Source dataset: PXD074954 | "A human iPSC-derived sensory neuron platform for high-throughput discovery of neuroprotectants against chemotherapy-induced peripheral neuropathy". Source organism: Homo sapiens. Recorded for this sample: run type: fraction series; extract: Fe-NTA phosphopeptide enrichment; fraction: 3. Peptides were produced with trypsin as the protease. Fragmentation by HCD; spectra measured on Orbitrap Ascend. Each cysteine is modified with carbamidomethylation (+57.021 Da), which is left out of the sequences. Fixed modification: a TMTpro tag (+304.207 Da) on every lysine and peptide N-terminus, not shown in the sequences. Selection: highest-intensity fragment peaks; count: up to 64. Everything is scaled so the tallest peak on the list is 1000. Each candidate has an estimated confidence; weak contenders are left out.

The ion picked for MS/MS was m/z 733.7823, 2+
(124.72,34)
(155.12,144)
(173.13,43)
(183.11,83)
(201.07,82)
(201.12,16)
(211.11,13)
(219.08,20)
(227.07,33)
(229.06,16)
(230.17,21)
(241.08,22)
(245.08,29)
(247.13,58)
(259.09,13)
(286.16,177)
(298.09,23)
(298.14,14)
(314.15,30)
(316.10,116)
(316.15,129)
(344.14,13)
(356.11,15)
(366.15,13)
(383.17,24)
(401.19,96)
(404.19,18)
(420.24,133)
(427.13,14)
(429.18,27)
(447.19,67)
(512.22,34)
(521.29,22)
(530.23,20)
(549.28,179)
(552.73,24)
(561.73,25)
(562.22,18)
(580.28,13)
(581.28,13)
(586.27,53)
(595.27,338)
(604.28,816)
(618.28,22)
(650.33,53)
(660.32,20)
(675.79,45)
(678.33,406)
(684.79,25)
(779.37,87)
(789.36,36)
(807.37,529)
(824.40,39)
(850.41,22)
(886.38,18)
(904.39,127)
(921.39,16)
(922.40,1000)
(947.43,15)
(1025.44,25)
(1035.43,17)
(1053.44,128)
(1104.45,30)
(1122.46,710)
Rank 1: DEEEDMS(ph)LD
Chance of being right: 0.99
Runners-up: none close
PTMs: phosphorylation on S7
Elemental formula: C49[13C]7H89N10[15N]2O29PS
Monoisotopic mass: 1465.5492 Da
Precursor mass error: +0.6 ppm
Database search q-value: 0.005
From protein: Proteasomal ubiquitin receptor ADRM1 (ADRM1, Q16186)
Location: 399-407
Precursor neutral mass: 1465.550 Da
Order not fixed by the main ion series: L8-D9
Peaks accounted for:
(124.72,34) = none
(155.12,144) = none
(173.13,43) = none
(183.11,83) = none
(201.07,82) = none
(201.12,16) = none
(211.11,13) = none
(219.08,20) = none
(227.07,33) = internal ED-H2O
(229.06,16) = none
(230.17,21) = none
(241.08,22) = internal EE-H2O
(245.08,29) = internal ED
(247.13,58) = y2
(259.09,13) = internal EE
(286.16,177) = none
(298.09,23) = none
(298.14,14) = none
(314.15,30) = none
(316.10,116) = none
(316.15,129) = y3-H3PO4
(344.14,13) = none
(356.11,15) = none
(366.15,13) = none
(383.17,24) = none
(401.19,96) = none
(404.19,18) = none
(420.24,133) = b1
(427.13,14) = none
(429.18,27) = none
(447.19,67) = y4-H3PO4
(512.22,34) = none
(521.29,22) = a2
(530.23,20) = none
(549.28,179) = b2
(552.73,24) = none
(561.73,25) = none
(562.22,18) = y5-H3PO4
(580.28,13) = none
(581.28,13) = none
(586.27,53) = none
(595.27,338) = none
(604.28,816) = none
(618.28,22) = none
(650.33,53) = a3
(660.32,20) = b3-H2O
(675.79,45) = none
(678.33,406) = b3
(684.79,25) = prec-H3PO4++
(779.37,87) = a4
(789.36,36) = b4-H2O
(807.37,529) = b4
(824.40,39) = none
(850.41,22) = none
(886.38,18) = none
(904.39,127) = b5-H2O
(921.39,16) = none
(922.40,1000) = b5
(947.43,15) = none
(1025.44,25) = a6
(1035.43,17) = b6-H2O
(1053.44,128) = b6
(1104.45,30) = none
(1122.46,710) = b7-H3PO4